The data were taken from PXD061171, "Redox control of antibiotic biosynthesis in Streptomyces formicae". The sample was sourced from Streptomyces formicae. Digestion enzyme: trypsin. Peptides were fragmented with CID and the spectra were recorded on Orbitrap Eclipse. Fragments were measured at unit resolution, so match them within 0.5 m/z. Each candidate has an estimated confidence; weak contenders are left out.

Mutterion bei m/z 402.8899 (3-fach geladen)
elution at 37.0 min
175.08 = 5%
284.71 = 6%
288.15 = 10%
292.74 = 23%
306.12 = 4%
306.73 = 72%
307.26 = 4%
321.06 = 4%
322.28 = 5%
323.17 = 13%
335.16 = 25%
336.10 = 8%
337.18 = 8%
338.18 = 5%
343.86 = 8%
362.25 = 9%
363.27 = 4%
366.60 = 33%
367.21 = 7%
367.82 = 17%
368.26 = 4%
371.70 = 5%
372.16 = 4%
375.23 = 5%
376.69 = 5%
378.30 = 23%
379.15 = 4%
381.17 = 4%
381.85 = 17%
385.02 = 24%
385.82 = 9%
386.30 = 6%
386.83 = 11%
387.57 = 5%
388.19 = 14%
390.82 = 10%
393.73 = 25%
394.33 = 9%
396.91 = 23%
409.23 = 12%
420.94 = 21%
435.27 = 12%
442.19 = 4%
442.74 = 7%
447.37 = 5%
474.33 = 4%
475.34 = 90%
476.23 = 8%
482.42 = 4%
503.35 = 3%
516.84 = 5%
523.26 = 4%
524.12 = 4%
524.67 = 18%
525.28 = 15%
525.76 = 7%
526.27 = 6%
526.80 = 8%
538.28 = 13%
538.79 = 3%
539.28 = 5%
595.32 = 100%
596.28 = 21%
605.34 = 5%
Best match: (tmtpro)-GLHGEAYR
Match confidence: firm, 99%
Other contenders: n/a
Molecular formula: C47[13C]7H84N14[15N]2O15; Matched intensity: 47%; Order not fixed by the main ion series: none
Peak annotations: y1 at 175.08; b3++ at 306.73; b4++ at 335.16; b1 at 362.25; y6++ at 366.60; y3 at 409.23; b6++ at 435.27; a2 at 447.37; b2 at 475.34; b2 M+1 at 476.23; y4 at 538.28; y5 at 595.32; y5 M+1 at 596.28